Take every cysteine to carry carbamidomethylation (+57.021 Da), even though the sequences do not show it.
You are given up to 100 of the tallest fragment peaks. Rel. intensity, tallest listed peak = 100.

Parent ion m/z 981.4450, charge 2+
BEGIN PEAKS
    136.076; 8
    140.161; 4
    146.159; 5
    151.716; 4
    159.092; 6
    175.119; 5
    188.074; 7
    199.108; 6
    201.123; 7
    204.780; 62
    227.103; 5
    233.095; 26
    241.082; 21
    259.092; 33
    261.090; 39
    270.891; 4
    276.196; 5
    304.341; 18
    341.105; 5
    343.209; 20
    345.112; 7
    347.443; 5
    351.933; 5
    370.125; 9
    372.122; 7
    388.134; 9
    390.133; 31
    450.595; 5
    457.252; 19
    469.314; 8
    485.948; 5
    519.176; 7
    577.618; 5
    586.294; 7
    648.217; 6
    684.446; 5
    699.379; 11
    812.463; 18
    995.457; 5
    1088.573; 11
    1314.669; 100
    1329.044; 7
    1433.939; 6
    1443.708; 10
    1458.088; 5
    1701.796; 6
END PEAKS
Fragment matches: y1 at 175.119, y3 at 343.209, y4 at 457.252, y5 at 586.294, y6 at 699.379, y7 at 812.463, y9 at 1088.573, y11 at 1314.669, y12 at 1443.708, y14 at 1701.796, b2 at 261.090, b3 at 390.133, b4 at 519.176, b5 at 648.217, b3-H2O at 372.122, a2 at 233.095, internal EP-CO at 199.108, internal EP at 227.103, internal EE-H2O at 241.082, internal EE at 259.092, internal EEE-H2O at 370.125, internal EEE at 388.134
Rank 1: MEEEEPEFELLENPAR (0.99)
Modifications: none | Elemental formula: C84H128N20O32S | Theoretical neutral mass: 1960.8724 Da | Precursor error: +1.5 ppm | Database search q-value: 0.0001 | Neutral mass: 1960.875 Da | Order taken from the database: M1-E2, P6-E7, F8-E9, P14-A15

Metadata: Digestion protease: trypsin. Recorded on Q Exactive.